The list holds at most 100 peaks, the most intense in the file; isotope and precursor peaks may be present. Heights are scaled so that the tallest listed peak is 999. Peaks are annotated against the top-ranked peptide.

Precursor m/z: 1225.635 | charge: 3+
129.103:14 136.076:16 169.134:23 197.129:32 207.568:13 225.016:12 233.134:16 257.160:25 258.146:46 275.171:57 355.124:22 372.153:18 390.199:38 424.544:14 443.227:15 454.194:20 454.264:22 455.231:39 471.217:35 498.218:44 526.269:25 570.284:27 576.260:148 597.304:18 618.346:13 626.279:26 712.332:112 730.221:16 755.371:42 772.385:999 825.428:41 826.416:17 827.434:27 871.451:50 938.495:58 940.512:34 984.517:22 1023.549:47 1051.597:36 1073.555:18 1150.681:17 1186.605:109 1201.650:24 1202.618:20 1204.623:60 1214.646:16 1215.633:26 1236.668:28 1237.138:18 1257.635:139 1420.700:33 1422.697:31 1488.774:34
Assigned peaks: y2 +QK 275.171 | y3 +D 390.199 | y5 +GE 576.260 | y7 +PV 772.385 | y8 +V 871.451 | y12 1257.635 | y13 +Y 1420.700 | b4 372.153 | b5 +V 471.217 | b6 +V 570.284 | b9 +SGL 827.434 | b10 +L 940.512 | b12 +TY 1204.623 | y1-H2O 129.103 | y2-H2O 257.160 | y2-NH3 258.146 | y20-H2O^2 1073.555 | b4-NH3 355.124 | b5-NH3 454.194 | b11-H2O 1023.549 | b12-H2O 1186.605 | a5 443.227 | int VP-CO 169.134 | int VP 197.129 | int PPLM[Oxidation] 455.231 | int PVGED 498.218 | int PPLM[Oxidation]A 526.269 | int PPLM[Oxidation]AA 597.304 | int PVGEDQ 626.279 | imm Y 136.076
Suggested sequence: GNEAVVSGLLTYPPLM[Oxidation]AADILLYGTDLVPVGEDQK
Reliability: 0.90
Modifications: oxidation on M16; Elemental formula: C165H264N38O54S; Calculated monoisotopic mass: 3673.8801 Da; From protein: Tryptophan--tRNA ligase (trpS, P21656); Residues: 115-149; Order taken from the database: G1-A4, S7-L9, T11-Y12, P13-L22, G24-L27, P29-V30, G31-E32, Q34-K35

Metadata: In terms of species, the sample is from Bacillus subtilis subsp. subtilis str. 168. The sample: strain: 168. Cleaved with trypsin. Acquired on Q Exactive.